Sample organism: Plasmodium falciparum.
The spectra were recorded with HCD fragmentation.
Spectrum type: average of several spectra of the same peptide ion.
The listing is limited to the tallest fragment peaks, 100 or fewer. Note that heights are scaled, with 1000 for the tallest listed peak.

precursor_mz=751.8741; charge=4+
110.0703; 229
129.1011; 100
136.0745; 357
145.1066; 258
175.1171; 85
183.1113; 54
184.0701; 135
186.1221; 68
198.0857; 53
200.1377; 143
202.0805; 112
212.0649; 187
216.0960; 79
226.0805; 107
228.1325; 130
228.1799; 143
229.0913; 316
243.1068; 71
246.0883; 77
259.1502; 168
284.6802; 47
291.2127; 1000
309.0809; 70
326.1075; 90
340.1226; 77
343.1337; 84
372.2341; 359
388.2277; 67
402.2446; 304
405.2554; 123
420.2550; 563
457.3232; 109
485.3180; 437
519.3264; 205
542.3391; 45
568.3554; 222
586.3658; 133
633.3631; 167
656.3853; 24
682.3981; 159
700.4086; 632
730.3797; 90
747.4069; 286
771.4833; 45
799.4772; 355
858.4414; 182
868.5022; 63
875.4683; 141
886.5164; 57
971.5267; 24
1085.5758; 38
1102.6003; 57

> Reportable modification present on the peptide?
Yes; an iTRAQ 4-plex tag on the N-terminus and an iTRAQ 4-plex tag on K24.

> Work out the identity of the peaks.
291.21 (y1), 420.26 (y2), 519.33 (y3), 633.36 (y4), 747.41 (y5), 875.47 (y6), 1102.60 (y8), 259.15 (b1), 372.23 (b2), 485.32 (b3), 586.37 (b4), 700.41 (b5), 799.48 (b6), 886.52 (b7), 402.24 (y2-18), 730.38 (y5-17), 858.44 (y6-17), 971.53 (y7-17), 1085.58 (y8-17), 568.36 (b4-18), 682.40 (b5-18), 868.50 (b7-18), 457.32 (a3), 771.48 (a6), 184.07 (internal SN-18), 198.09 (internal TN-18), 200.14 (internal NI-28), 202.08 (internal SN), 216.10 (internal TN), 228.13 (internal NI), 229.09 (internal NN), 243.11 (internal QN), 246.09 (internal NM), 343.13 (internal NNN), 145.11 (intact tag)

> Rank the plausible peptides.
(+144.10)-NLLTNVSSNNNNNNNMNIQNNVEK(+144.10)
Confidence in the match: secure
Next best: n/a

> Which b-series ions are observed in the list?
b1, b2, b3, b4, b5, b6 and b7.

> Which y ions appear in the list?
y1, y2, y3, y4, y5, y6 and y8.

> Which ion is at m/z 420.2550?
The ion y2 gives the peak at m/z 420.2550; it corresponds to the last 2 residues (EK), charge 1+.